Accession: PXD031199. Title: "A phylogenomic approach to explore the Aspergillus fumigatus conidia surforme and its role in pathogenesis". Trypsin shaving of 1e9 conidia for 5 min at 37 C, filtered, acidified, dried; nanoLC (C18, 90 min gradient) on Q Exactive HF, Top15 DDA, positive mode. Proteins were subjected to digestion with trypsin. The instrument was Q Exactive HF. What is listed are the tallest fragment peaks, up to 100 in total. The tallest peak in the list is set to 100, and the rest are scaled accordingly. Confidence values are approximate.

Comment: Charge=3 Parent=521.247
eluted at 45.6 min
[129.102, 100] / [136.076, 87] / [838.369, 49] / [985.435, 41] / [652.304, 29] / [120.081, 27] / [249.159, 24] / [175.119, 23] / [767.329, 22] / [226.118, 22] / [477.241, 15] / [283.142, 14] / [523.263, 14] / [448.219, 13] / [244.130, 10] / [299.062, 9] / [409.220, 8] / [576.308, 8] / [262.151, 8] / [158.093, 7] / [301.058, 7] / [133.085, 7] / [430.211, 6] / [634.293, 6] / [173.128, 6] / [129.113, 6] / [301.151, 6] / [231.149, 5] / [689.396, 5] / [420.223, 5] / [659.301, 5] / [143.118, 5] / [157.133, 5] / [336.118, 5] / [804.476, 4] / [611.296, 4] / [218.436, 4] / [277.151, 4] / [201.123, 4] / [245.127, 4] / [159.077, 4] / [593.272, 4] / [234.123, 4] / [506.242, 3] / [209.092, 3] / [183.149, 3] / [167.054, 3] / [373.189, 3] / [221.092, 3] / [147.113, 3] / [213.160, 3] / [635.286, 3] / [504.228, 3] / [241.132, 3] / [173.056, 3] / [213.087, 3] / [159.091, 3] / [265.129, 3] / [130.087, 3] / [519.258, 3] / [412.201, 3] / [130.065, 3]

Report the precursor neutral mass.
1560.719 Da, obtained as 3 × (m/z − 1.00728).

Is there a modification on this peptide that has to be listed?
No reportable modification.

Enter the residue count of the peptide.
The peptide is 13 residues long.

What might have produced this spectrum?
1. IYGDKFADENFSR | very strong

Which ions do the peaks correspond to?
120.081: F immonium | 129.113: R immonium | 136.076: Y immonium | 158.093: y1-NH3 | 173.056: int GD | 175.119: y1 | 221.092: int YG | 244.130: int DK | 245.127: y2-NH3 | 249.159: a2 | 262.151: y2 | 277.151: b2 | 301.151: int GDK | 336.118: int YGD | 409.220: y3 | 448.219: int GDKF | 523.263: y4 | 634.293: y5-H2O | 652.304: y5 | 767.329: y6 | 838.369: y7 | 985.435: y8

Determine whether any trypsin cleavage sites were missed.
Missed cleavage count: 1; located after K5.

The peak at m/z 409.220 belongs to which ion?
m/z 409.220: y3, the last 3 residues (FSR), charge 1+.